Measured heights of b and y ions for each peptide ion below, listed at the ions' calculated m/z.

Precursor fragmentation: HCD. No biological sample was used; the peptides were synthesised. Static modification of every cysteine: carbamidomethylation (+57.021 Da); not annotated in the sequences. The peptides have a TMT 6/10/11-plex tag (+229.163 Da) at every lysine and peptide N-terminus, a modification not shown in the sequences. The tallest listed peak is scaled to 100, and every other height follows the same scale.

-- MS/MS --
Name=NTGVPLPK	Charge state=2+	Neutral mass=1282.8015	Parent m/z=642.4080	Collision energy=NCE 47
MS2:
(344.213,34) = b1
(376.276,25) = y1
(445.261,23) = b2
(473.328,100) = y2
(502.282,67) = b3
(586.413,4) = y3
(601.351,27) = b4
(683.465,7) = y4
(698.403,2) = b5
(811.488,1) = b6

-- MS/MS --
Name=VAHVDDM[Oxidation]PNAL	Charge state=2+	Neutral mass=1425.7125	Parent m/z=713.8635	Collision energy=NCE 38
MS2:
(132.102,1) = y1
(203.139,1) = y2
(317.182,2) = y3
(329.239,10) = b1
(376.219,15) = b5++
(400.276,17) = b2
(414.235,13) = y4
(433.732,100) = b6++
(507.250,53) = b7++
(537.335,31) = b3
(555.776,2) = b8++
(612.798,11) = b9++
(636.403,11) = b4
(648.316,3) = b10++
(751.430,8) = b5
(866.457,26) = b6
(1013.492,8) = b7

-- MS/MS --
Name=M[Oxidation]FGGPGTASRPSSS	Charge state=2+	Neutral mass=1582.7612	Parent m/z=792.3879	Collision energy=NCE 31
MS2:
(377.167,1) = y4
(377.206,1) = b1
(473.733,1) = y10++
(524.274,1) = b2
(533.268,1) = y5
(581.295,1) = b3
(604.308,2) = b10++
(620.300,1) = y6
(638.317,1) = b4
(691.337,1) = y7
(696.351,1) = b12++
(739.867,1) = b13++
(792.385,100) = y8
(893.439,1) = b7
(946.459,1) = y10
(964.476,1) = b8
(1003.480,1) = y11
(1051.508,1) = b9
(1060.502,1) = y12
(1207.570,1) = y13

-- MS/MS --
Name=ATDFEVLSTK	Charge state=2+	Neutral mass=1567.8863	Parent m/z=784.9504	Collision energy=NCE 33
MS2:
(301.207,38) = b1
(376.276,35) = y1
(402.255,16) = b2
(477.323,25) = y2
(517.282,100) = b3
(564.355,48) = y3
(664.350,12) = b4
(677.440,38) = y4
(793.393,48) = b5
(892.461,31) = b6
(905.551,11) = y6
(1005.545,21) = b7
(1052.619,31) = y7
(1092.578,8) = b8
(1167.646,7) = y8
(1193.625,2) = b9
(1268.694,9) = y9

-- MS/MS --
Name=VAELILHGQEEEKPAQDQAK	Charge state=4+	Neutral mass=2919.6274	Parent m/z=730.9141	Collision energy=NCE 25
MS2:
(503.318,67) = b7++
(645.703,33) = b13+++
(685.029,67) = y14+++
(755.486,33) = b5
(782.762,33) = b17+++
(868.570,67) = b6
(958.510,100) = y13++

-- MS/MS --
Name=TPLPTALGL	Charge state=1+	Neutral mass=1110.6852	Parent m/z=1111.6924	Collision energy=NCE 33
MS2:
(189.123,1) = y2
(302.207,1) = y3
(331.218,67) = b1
(373.245,3) = y4
(428.271,3) = b2
(474.292,1) = y5
(541.355,100) = b3
(571.345,45) = y6
(638.407,2) = b4
(684.429,2) = y7
(739.455,22) = b5
(781.482,23) = y8
(810.492,39) = b6
(923.576,29) = b7
(980.598,9) = b8

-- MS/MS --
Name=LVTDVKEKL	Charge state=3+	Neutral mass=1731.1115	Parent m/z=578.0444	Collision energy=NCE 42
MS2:
(343.254,89) = b1
(442.323,41) = b2
(488.334,10) = y4++
(489.360,34) = y2
(537.868,98) = y5++
(543.370,15) = b3
(557.865,10) = b6++
(595.381,11) = y6++
(618.402,28) = y3
(622.387,13) = b7++
(645.905,33) = y7++
(658.397,100) = b4
(695.440,43) = y8++
(757.466,15) = b5
(975.660,7) = y4
(1074.729,3) = y5
(1189.756,5) = y6
(1290.803,8) = y7

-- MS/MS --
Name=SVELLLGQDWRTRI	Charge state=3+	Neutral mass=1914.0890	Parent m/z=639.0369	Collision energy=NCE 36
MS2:
(273.180,1) = y4++
(288.203,3) = y2
(317.202,7) = b1
(366.219,100) = y5++
(389.251,7) = y3
(416.271,5) = b2
(423.733,3) = y6++
(516.273,5) = y8++
(545.313,35) = b3
(572.815,4) = y9++
(629.357,10) = y10++
(658.397,58) = b4
(685.899,8) = y11++
(731.431,4) = y5
(750.420,3) = y12++
(763.930,3) = b11++
(771.481,38) = b5
(799.954,3) = y13++
(814.454,4) = b12++
(846.458,1) = y6
(884.565,8) = b6
(941.587,4) = b7
(1031.538,2) = y8
(1069.646,1) = b8
(1184.672,10) = b9

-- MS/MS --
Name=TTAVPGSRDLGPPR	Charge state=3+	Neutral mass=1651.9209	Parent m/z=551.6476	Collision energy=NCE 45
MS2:
(175.119,31) = y1
(272.172,7) = y2
(331.218,16) = b1
(369.224,13) = y3
(405.733,2) = y7++
(426.246,23) = y4
(432.266,44) = b2
(449.249,1) = y8++
(477.759,1) = y9++
(500.293,5) = b8++
(503.303,100) = b3
(526.286,13) = y10++
(539.330,69) = y5
(557.806,23) = b9++
(575.820,3) = y11++
(602.371,47) = b4
(611.339,4) = y12++
(614.348,6) = b10++
(642.859,36) = b11++
(654.357,15) = y6
(661.862,4) = y13++
(739.912,2) = b13++
(756.445,2) = b6
(843.477,2) = b7
(897.490,1) = y8
(954.512,3) = y9
(1051.564,9) = y10